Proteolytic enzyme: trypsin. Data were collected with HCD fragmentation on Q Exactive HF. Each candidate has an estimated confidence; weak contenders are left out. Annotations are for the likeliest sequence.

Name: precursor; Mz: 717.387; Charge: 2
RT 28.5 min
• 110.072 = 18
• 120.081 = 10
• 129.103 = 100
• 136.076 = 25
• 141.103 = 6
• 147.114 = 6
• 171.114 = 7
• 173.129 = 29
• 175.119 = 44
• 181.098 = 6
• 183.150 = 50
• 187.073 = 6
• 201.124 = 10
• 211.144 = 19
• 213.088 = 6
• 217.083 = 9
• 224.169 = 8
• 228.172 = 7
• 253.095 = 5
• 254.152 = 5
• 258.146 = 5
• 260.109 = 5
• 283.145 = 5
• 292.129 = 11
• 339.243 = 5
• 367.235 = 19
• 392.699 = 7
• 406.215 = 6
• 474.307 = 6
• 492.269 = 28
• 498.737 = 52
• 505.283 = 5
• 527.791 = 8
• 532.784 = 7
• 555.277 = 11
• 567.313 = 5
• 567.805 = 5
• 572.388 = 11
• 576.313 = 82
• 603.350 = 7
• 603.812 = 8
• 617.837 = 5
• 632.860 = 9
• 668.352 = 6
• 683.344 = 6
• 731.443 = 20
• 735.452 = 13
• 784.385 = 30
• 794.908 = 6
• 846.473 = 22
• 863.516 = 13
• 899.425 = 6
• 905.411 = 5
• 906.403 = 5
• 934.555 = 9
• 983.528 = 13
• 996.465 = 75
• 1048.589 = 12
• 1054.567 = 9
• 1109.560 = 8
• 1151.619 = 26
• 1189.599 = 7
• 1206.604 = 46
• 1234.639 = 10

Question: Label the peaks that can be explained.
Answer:
| m/z | ion |
|---|---|
| 175.119 | y1 +R |
| 555.277 | y4 +HGW |
| 683.344 | y6 +GA |
| 784.385 | y7 +T |
| 392.699 | y7^2 |
| 899.425 | y8 +D |
| 996.465 | y9 +P |
| 498.737 | y9^2 |
| 1109.560 | y10 +L |
| 1206.604 | y11 +P |
| 603.812 | y11^2 |
| 228.172 | b2 +VK |
| 211.144 | b2-17 |
| 339.243 | internal KPL |
| 110.072 | immonium H |

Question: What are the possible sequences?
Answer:
* VKPLPDTGAHGWR (very high)
Likely also present: LGLPAHDKEVTVR [z=2] - b2 171.114, y4 474.307, y5 603.350, y6 731.443, y7 846.473, y8 983.528, y9 1054.567, y10 1151.619